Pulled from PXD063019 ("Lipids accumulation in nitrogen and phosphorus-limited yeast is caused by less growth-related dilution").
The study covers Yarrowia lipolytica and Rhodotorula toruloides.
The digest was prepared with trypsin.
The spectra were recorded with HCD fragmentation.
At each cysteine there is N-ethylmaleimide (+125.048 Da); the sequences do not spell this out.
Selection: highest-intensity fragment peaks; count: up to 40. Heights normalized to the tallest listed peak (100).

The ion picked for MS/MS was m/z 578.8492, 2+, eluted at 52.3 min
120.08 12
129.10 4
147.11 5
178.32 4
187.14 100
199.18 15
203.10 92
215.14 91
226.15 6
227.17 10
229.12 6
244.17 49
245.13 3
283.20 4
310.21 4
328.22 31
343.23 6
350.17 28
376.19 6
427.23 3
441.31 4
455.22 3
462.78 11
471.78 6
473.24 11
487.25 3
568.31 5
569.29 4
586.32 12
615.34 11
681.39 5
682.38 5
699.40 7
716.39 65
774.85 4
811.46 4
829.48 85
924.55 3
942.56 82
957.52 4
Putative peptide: TLILTNSAVPK
Est. probability: 99%
Lower-ranked matches: none close
Mods: none | Precursor error: -2.1 ppm | Cleavages seen: 7 of 10 | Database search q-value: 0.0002 | Measured neutral mass: 1155.684 Da
Annotated peaks:
m/z 129.10: y_1-18
m/z 147.11: y_1
m/z 187.14: a_2
m/z 199.18: LI-28 internal
m/z 215.14: b_2
m/z 226.15: y_2-18
m/z 227.17: LI internal
m/z 244.17: y_2
m/z 310.21: b_3-18
m/z 328.22: b_3
m/z 343.23: y_3
m/z 441.31: b_4
m/z 462.78: y_9-18(2+)
m/z 471.78: y_9(2+)
m/z 615.34: y_6
m/z 716.39: y_7
m/z 811.46: y_8-18
m/z 829.48: y_8
m/z 924.55: y_9-18
m/z 942.56: y_9